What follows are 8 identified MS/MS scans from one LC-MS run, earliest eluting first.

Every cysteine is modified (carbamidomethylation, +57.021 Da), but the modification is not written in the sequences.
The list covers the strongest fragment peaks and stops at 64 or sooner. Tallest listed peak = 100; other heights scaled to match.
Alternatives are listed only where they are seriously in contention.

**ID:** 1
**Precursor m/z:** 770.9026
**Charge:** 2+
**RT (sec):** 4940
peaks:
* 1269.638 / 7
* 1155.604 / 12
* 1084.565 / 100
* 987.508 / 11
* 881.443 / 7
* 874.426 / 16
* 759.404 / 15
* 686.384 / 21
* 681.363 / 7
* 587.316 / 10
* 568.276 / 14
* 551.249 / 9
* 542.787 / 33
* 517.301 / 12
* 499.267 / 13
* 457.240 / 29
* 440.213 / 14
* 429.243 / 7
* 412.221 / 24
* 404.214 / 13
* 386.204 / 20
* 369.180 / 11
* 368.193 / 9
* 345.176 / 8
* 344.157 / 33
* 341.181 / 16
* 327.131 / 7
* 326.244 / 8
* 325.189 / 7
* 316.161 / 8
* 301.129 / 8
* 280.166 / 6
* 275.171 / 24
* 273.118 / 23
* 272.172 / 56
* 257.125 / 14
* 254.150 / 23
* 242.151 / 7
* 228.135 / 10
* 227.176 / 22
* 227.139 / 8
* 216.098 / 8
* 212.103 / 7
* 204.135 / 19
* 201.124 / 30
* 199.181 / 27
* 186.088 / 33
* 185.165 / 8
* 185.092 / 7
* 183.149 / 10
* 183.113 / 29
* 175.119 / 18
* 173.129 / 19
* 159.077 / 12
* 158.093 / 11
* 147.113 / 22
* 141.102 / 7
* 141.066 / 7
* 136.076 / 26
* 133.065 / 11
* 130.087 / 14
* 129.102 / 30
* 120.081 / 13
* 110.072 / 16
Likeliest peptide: LSANAPLDNQLEAGK
Certainty: secure
Modifications: none | Monoisotopic mass: 1539.7893 Da
Peak identities:
- 129.102: y1-H2O
- 130.087: y1-NH3
- 141.066: SA-H2O internal
- 147.113: y1
- 158.093: AN-CO internal
- 159.077: SA internal
- 173.129: a2
- 183.113: b2-H2O
- 186.088: AN internal
- 201.124: b2
- 204.135: y2
- 242.151: QL internal
- 254.150: b3-H2O
- 257.125: ANA internal
- 273.118: SAN internal
- 275.171: y3
- 344.157: SANA internal
- 368.193: b4-H2O
- 369.180: b4-NH3
- 386.204: b4
- 404.214: y4
- 429.243: a5
- 440.213: b5-NH3
- 457.240: b5
- 517.301: y5
- 542.787: y10²⁺
- 568.276: PLDNQ internal
- 759.404: y7
- 874.426: y8
- 987.508: y9
- 1084.565: y10
- 1155.604: y11
- 1269.638: y12

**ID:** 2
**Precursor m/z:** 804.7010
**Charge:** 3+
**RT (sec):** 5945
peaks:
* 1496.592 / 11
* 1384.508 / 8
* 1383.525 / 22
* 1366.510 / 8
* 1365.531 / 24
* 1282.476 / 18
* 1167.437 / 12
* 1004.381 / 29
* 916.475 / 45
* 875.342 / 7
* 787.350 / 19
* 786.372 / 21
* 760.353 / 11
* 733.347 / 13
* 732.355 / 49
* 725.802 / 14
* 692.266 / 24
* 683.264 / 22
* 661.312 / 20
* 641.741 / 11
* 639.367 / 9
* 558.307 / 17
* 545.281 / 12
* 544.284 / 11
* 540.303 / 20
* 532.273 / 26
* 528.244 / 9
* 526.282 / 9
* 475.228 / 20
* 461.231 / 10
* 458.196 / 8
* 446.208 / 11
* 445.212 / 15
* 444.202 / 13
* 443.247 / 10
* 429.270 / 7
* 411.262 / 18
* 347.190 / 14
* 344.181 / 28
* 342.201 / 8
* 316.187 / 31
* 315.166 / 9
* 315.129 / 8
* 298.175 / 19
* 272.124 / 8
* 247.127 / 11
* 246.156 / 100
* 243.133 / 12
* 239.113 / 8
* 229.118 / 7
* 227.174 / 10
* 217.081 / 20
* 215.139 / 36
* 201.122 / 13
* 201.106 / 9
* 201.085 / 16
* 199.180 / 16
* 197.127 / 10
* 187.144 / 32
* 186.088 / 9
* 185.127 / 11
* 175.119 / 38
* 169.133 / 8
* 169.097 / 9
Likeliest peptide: ADDENRSSEYDTLLAAEANAEK
Certainty: secure
Modifications: none | Monoisotopic mass: 2411.0725 Da
Peak identities:
- 272.124: AAE internal
- 315.129: EAN internal
- 347.190: y3
- 443.247: DTLL internal
- 444.202: y4-NH3
- 445.212: NRSS internal
- 461.231: y4
- 532.273: y5
- 641.741: b11²⁺
- 661.312: y6
- 683.264: b6-H2O
- 692.266: b12²⁺
- 732.355: y7
- 760.353: y14-H2O²⁺
- 786.372: y8-NH3
- 875.342: b8
- 916.475: y9
- 1004.381: b9
- 1167.437: b10
- 1282.476: b11
- 1365.531: b12-H2O
- 1366.510: b12-NH3
- 1383.525: b12
- 1496.592: b13

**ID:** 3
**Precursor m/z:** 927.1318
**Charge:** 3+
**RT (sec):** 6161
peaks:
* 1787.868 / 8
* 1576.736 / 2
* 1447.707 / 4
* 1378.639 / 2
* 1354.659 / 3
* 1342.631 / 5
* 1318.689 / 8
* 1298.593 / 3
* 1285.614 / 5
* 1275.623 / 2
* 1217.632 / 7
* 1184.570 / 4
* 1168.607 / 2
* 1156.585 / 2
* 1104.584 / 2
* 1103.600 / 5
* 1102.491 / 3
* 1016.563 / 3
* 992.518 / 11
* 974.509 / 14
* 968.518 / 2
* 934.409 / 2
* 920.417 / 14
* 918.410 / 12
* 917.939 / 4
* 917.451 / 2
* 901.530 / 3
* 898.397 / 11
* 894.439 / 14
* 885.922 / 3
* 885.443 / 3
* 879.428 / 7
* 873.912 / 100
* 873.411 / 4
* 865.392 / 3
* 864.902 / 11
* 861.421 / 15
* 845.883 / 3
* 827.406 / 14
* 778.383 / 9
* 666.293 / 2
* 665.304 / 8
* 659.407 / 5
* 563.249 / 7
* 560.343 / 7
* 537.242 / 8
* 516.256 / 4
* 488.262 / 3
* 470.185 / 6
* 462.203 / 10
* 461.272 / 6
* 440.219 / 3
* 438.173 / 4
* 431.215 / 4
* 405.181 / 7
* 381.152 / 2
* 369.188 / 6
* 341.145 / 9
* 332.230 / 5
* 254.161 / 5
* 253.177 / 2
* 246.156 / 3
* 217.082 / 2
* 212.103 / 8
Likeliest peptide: DQHGVQITIPNEETNSDEIVVEGKK
Certainty: secure
Modifications: none | Monoisotopic mass: 2778.3672 Da
Peak identities:
- 212.103: PN internal
- 332.230: y3
- 341.145: PNE internal
- 381.152: b3
- 431.215: b8-H2O²⁺
- 438.173: b4
- 440.219: b8²⁺
- 461.272: y4
- 470.185: PNEE internal
- 537.242: b5
- 560.343: y5
- 659.407: y6
- 665.304: b6
- 778.383: b7
- 861.421: b8-H2O
- 873.411: b16-H2O²⁺
- 873.912: b16-NH3²⁺
- 879.428: b8
- 885.443: y16-H2O²⁺
- 885.922: y16-NH3²⁺
- 894.439: y16²⁺
- 901.530: y8
- 974.509: b9-H2O
- 992.518: b9
- 1016.563: y9
- 1103.600: y10
- 1217.632: y11
- 1318.689: y12
- 1447.707: y13
- 1787.868: y16

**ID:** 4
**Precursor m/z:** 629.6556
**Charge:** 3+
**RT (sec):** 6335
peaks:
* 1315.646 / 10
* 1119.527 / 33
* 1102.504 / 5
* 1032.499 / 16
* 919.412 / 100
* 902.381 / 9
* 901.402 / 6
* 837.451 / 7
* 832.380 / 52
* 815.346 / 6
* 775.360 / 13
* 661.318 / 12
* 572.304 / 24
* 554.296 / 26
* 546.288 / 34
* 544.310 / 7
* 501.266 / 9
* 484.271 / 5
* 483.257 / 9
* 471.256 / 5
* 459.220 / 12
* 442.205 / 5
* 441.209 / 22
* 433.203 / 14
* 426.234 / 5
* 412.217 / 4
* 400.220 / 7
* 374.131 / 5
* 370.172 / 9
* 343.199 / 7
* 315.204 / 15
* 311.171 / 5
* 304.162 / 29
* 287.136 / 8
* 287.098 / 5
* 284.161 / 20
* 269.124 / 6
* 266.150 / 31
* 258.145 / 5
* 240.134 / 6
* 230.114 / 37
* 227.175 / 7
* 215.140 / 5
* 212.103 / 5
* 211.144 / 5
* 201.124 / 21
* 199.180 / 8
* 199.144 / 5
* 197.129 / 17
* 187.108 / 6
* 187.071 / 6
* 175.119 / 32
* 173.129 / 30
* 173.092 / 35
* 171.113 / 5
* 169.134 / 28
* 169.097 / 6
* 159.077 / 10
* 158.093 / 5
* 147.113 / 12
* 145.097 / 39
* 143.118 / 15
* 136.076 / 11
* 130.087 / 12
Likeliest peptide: TAGISAAPVSISGNDLEER
Certainty: secure
Modifications: none | Monoisotopic mass: 1885.9381 Da
Peak identities:
- 143.118: GI-CO internal
- 145.097: a2
- 158.093: y1-NH3
- 159.077: SA internal
- 169.097: AP internal
- 169.134: PV-CO internal
- 171.113: GI internal
- 173.092: b2
- 173.129: IS-CO internal
- 175.119: y1
- 187.108: VS internal
- 197.129: PV internal
- 201.124: IS internal
- 212.103: b3-H2O
- 230.114: b3
- 240.134: AAP internal
- 258.145: GIS internal
- 266.150: PVS-H2O internal
- 284.161: PVS internal
- 287.098: GND internal
- 287.136: y2-NH3
- 304.162: y2
- 315.204: a4
- 343.199: b4
- 374.131: SGND internal
- 412.217: b5-H2O
- 433.203: y3
- 483.257: b6-H2O
- 501.266: b6
- 544.310: a7
- 546.288: y4
- 554.296: b7-H2O
- 572.304: b7
- 661.318: y5
- 775.360: y6
- 832.380: y7
- 837.451: b10-H2O
- 901.402: y8-H2O
- 902.381: y8-NH3
- 919.412: y8
- 1032.499: y9
- 1102.504: y10-NH3
- 1119.527: y10
- 1315.646: y12

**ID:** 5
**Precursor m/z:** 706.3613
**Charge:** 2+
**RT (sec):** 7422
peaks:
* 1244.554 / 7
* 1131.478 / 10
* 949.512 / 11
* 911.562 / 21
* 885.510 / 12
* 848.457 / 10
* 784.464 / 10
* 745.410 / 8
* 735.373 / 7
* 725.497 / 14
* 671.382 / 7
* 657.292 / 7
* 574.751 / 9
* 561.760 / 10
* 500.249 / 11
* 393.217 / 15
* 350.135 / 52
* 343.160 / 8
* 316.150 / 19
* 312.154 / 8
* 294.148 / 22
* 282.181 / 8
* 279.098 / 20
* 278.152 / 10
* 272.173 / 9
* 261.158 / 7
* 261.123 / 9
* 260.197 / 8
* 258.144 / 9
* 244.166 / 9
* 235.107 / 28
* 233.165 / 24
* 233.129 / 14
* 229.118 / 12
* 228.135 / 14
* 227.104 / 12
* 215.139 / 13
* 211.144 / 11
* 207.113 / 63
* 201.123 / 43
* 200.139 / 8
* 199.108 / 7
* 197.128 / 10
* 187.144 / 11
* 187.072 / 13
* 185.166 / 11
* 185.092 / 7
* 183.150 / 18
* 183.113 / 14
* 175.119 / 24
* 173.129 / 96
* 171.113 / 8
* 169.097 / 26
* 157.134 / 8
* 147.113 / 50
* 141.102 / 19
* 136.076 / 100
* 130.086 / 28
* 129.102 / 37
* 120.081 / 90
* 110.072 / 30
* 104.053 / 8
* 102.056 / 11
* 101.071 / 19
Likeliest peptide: AYDLTLDNIVM[Oxidation]K
Certainty: secure
Modifications: oxidation on M11 | Monoisotopic mass: 1410.7065 Da
Peak identities:
- 104.053: imm(M)
- 129.102: y1-H2O
- 130.086: y1-NH3
- 136.076: imm(Y)
- 147.113: y1
- 207.113: a2
- 235.107: b2
- 294.148: y2
- 343.160: LDN internal
- 350.135: b3
- 393.217: y3
- 735.373: y6
- 848.457: y7
- 885.510: y8-CH4SO
- 949.512: y8

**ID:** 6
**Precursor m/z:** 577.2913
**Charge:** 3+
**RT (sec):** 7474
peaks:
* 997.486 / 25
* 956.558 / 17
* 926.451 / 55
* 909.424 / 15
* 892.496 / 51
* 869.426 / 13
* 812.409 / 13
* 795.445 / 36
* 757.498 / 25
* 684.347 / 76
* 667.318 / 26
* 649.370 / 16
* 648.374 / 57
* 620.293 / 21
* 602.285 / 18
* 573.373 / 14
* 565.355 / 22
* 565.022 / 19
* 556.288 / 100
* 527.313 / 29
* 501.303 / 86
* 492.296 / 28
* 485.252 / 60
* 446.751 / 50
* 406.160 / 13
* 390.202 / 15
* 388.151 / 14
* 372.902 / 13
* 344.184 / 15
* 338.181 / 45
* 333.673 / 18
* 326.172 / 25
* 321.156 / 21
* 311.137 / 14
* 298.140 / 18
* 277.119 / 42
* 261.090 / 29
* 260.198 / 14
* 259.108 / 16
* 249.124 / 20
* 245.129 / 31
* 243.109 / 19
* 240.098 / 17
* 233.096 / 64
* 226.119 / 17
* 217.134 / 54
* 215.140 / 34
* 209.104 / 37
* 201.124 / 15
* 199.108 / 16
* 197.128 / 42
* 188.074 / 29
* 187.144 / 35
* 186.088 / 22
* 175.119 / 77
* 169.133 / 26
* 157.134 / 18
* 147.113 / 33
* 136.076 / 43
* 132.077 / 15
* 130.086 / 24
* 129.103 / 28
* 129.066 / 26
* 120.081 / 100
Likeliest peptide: LTEFELAGGQQAFYR
Certainty: secure
Modifications: none | Monoisotopic mass: 1728.8471 Da
Peak identities:
- 120.081: imm(F)
- 129.066: AG internal
- 136.076: imm(Y)
- 175.119: y1
- 186.088: GQ internal
- 187.144: a2
- 197.128: b2-H2O
- 215.140: b2
- 243.109: GGQ internal
- 249.124: EF-CO internal
- 259.108: EF-H2O internal
- 277.119: EF internal
- 311.137: FY internal
- 321.156: y2-NH3
- 326.172: b3-H2O
- 338.181: y2
- 344.184: b3
- 388.151: EFE-H2O internal
- 390.202: FEL internal
- 406.160: EFE internal
- 485.252: y3
- 556.288: y4
- 602.285: b5-H2O
- 620.293: b5
- 667.318: y5-NH3
- 684.347: y5
- 812.409: y6
- 869.426: y7
- 909.424: y8-NH3
- 926.451: y8
- 997.486: y9

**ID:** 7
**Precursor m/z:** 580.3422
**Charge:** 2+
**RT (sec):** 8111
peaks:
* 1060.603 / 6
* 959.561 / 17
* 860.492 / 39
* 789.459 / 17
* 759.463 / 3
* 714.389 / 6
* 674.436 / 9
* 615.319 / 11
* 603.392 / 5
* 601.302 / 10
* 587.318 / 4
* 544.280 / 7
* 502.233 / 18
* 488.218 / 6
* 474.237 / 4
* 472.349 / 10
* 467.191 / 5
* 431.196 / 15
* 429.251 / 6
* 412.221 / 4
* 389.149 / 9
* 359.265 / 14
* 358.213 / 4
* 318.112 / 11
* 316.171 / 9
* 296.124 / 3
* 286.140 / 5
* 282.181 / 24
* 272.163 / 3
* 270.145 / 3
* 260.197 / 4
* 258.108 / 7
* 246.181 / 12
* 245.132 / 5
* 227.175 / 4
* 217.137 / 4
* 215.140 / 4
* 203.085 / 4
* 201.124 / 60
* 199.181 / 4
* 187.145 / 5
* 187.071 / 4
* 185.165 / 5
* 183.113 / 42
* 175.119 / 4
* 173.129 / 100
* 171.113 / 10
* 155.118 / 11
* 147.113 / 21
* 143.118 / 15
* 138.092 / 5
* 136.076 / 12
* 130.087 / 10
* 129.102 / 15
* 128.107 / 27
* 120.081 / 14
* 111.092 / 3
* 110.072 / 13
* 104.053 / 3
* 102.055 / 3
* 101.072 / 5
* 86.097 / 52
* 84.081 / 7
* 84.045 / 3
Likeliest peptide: VTVADAMLLVK
Certainty: secure
Modifications: none | Monoisotopic mass: 1158.6682 Da
Peak identities:
- 84.081: imm(K-NH3)
- 86.097: imm(L/I)
- 104.053: imm(M)
- 129.102: y1-H2O
- 130.087: y1-NH3
- 143.118: VA-CO internal
- 147.113: y1
- 171.113: VA internal
- 173.129: a2
- 183.113: b2-H2O
- 187.071: AD internal
- 199.181: LL-CO internal
- 201.124: b2
- 203.085: AM internal
- 217.137: ML-CO internal
- 227.175: LL internal
- 245.132: ML internal
- 246.181: y2
- 258.108: ADA internal
- 272.163: TVA internal
- 282.181: b3-H2O
- 286.140: VAD internal
- 316.171: AML internal
- 318.112: DAM internal
- 359.265: y3
- 389.149: ADAM internal
- 429.251: AMLL internal
- 431.196: DAML internal
- 472.349: y4
- 603.392: y5
- 789.459: y7
- 860.492: y8
- 959.561: y9
- 1060.603: y10

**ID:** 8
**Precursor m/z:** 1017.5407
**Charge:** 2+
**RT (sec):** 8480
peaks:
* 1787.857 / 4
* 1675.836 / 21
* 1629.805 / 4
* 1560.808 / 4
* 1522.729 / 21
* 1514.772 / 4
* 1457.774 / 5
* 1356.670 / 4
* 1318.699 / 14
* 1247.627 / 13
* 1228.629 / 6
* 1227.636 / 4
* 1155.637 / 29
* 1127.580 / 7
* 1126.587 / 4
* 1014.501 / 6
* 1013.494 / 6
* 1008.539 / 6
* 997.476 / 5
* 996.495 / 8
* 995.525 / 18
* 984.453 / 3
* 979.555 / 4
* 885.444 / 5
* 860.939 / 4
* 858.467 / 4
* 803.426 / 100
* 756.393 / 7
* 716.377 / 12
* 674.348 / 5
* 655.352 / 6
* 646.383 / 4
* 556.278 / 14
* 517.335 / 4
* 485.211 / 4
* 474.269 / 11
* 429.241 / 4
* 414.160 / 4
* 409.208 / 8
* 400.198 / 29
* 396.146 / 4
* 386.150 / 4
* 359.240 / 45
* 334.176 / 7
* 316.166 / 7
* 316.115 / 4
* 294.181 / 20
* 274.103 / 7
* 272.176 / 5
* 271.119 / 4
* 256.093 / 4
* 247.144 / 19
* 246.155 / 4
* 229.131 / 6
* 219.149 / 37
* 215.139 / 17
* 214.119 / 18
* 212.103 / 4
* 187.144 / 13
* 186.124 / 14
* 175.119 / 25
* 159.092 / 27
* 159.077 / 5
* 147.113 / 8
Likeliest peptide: TLVDMRYPSLAIAEDIAR
Certainty: secure
Modifications: none | Monoisotopic mass: 2033.0616 Da
Peak identities:
- 175.119: y1
- 187.144: a2
- 215.139: b2
- 229.131: y2-NH3
- 246.155: y2
- 316.115: AED internal
- 359.240: y3
- 474.269: y4
- 674.348: y6
- 716.377: b6
- 803.426: y14²⁺
- 858.467: y8
- 860.939: y15²⁺
- 1008.539: precursor-H2O²⁺
- 1155.637: y11
- 1318.699: y12
- 1457.774: y13-NH3
- 1560.808: b14
- 1675.836: b15
Likely co-fragmented peptide: FVSADGTQTIQETVFDFK (2+, m/z 1017.00): y1 147.113, b2 247.144, y2 294.181, b3 334.176, y3 409.208, y4 556.278, y6 756.393, y8 1013.494, y9 1126.587

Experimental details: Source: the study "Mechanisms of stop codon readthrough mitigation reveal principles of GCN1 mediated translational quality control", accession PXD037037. Organisms in this study: Caenorhabditis elegans and Homo sapiens. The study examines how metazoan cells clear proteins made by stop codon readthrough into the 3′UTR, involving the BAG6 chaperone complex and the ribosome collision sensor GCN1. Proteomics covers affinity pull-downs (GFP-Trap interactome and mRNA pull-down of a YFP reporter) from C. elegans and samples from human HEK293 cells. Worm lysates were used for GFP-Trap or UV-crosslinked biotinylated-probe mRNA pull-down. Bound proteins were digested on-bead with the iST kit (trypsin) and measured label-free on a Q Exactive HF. The enzyme used for digestion was trypsin. Recorded with HCD fragmentation (instrument: Q Exactive HF).